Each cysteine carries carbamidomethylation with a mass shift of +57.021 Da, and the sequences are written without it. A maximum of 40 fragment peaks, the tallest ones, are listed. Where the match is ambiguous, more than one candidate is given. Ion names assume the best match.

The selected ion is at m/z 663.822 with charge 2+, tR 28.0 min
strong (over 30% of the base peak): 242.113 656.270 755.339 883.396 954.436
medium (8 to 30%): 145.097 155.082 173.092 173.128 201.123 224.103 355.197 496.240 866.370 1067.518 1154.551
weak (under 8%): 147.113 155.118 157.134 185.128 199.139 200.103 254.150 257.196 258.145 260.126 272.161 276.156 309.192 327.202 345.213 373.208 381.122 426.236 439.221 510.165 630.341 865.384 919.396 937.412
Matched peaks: [(147.11, "y1 +K"), (276.16, "y2 +E"), (439.22, "y3 +Y"), (496.24, "y4 +G"), (656.27, "y5 +C"), (755.34, "y6 +V"), (883.40, "y7 +Q"), (954.44, "y8 +A"), (1067.52, "y9 +I"), (1154.55, "y10 +S"), (173.09, "b2 +AT"), (260.13, "b3 +S"), (373.21, "b4 +I"), (258.15, "y2-H2O"), (865.38, "y7-H2O"), (866.37, "y7-NH3"), (937.41, "y8-NH3"), (155.08, "b2-H2O"), (242.11, "b3-H2O"), (355.20, "b4-H2O"), (426.24, "b5-H2O"), (145.10, "a2"), (345.21, "a4"), (157.13, "IA-CO internal"), (173.13, "SI-CO internal"), (185.13, "IA internal"), (200.10, "AQ internal"), (201.12, "SI internal"), (254.15, "SIA-H2O internal"), (272.16, "SIA internal"), (381.12, "CGY internal"), (510.17, "CGYE internal")]
Proposed peptide: ATSIAQVCGYEK
Estimated confidence: near certain, 99%
Modifications: only the fixed ones
Elemental formula: C56H91N15O20S
Calculated monoisotopic mass: 1325.6286 Da
Share of listed intensity explained: 90%
Bond coverage: 10 of 11
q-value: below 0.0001
Protein's organism: Sordaria macrospora
Measured neutral mass: 1325.629 Da
Stretches of unproven order: A1-T2

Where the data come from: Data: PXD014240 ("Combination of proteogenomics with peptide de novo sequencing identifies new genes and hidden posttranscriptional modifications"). Sample source (organism): Sordaria macrospora. Proteins were digested with trypsin.